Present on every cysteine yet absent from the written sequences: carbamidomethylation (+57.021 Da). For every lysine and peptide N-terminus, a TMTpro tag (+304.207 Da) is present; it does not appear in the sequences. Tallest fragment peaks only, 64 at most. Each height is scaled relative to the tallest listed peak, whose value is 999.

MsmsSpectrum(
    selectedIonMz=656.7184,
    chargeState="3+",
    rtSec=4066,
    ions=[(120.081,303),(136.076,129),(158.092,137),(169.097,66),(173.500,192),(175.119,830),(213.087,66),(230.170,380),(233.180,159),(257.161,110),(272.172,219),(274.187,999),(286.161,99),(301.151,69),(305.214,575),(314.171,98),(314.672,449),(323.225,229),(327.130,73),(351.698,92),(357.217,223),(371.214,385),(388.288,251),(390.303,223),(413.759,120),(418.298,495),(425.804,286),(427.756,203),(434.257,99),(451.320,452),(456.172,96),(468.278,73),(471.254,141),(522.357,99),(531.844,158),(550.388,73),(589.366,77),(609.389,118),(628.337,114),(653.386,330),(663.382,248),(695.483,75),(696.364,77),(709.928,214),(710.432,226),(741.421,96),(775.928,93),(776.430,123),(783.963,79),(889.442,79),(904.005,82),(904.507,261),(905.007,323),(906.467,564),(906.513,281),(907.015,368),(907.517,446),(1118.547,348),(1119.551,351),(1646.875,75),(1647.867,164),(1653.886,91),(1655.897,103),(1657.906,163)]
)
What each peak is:
mz,ion
120.08,imm. F
158.09,y1-NH3
175.12,y1
257.16,y2-NH3
274.19,y2
305.21,whole tag
327.13,int(PDN)
390.30,a1
418.30,b1
425.80,b2^2+
456.17,int(PDNE)
531.84,b4^2+
653.39,b6^2+
663.38,y5
709.93,b7^2+
775.93,y10^2+
776.43,y10^2+ isotope
889.44,y7-NH3
906.47,y7
1118.55,y9
1119.55,y9 isotope
First choice: IKPDNELFEVR
P(correct): 0.99
Mods: only the fixed ones; Molecular formula: C77[13C]14H148N18[15N]4O25; Monoisotopic mass: 1967.1337 Da; Cleavages seen: 7 of 10; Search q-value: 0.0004; Neutral mass: 1967.133 Da; Order not shown by the fragments: P3-D4, N5-E6, F8-E9
Another precursor seems to contribute: EHGLIFMETSAK, 3+, precursor 657.70. Ions: y1 451.32, y2 522.36, y3 609.39, b3 628.34, y4 710.43, b4 741.42

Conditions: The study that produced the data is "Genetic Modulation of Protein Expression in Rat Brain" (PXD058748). Sampled organism(s): Rattus norvegicus. Proteolysis: trypsin. Instrument: Orbitrap Fusion; fragmentation: HCD.